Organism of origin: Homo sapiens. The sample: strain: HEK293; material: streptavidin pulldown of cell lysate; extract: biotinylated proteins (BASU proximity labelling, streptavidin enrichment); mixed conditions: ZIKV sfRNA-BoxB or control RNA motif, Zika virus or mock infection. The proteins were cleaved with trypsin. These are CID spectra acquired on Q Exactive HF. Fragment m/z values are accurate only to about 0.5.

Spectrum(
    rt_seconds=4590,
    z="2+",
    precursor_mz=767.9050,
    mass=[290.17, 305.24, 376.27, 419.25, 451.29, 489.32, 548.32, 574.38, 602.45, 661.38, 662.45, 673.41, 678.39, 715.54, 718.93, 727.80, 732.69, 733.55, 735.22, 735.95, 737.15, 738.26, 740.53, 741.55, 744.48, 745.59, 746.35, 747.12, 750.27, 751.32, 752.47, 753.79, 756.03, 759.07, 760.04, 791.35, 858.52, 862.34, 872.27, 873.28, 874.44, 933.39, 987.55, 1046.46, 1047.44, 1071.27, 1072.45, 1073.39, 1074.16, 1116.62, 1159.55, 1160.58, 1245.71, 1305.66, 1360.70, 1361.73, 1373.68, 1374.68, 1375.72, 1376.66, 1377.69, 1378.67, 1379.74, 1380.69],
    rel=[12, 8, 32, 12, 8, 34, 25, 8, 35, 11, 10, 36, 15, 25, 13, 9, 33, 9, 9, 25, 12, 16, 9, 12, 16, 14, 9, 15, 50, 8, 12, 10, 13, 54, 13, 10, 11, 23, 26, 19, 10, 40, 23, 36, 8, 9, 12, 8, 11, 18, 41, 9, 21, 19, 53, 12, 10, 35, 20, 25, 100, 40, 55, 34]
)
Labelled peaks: y2+ +DR at 290.17 | y3+ +E at 419.25 | y4+ +E at 548.32 | y6+ +NE at 791.35 | y7+ +A at 862.34 | y8+ +A at 933.39 | y9+ +L at 1046.46 | y10+ +L at 1159.55 | b1+ +[+304.2071]-A at 376.27 | b2+ +L at 489.32 | b3+ +L at 602.45 | b4+ +A at 673.41 | b5+ +A at 744.48 | b6+ +N at 858.52 | b7+ +E at 987.55 | b8+ +E at 1116.62 | b9+ +E at 1245.71 | b10+ +D at 1360.70 | a3+ at 574.38 | precursor-H2O++ at 759.07 | y9+ isotope at 1047.44 | y10+ isotope at 1160.58 | b10+ isotope at 1361.73
Potential peptides:
#1 [+304.2071]-ALLAANEEEDR	0.99
PTMs: a TMTpro tag on the N-terminus | Theoretical neutral mass: 1533.7959 Da | Mass error: -0.3 ppm | Share of listed intensity explained: 42% | Bonds covered: 10 of 10 | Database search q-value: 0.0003 | Protein: Nucleolar MIF4G domain-containing protein 1 (NOM1, Q5C9Z4) | Protein positions: 174-184 | Organism: Homo sapiens | Neutral mass: 1533.795 Da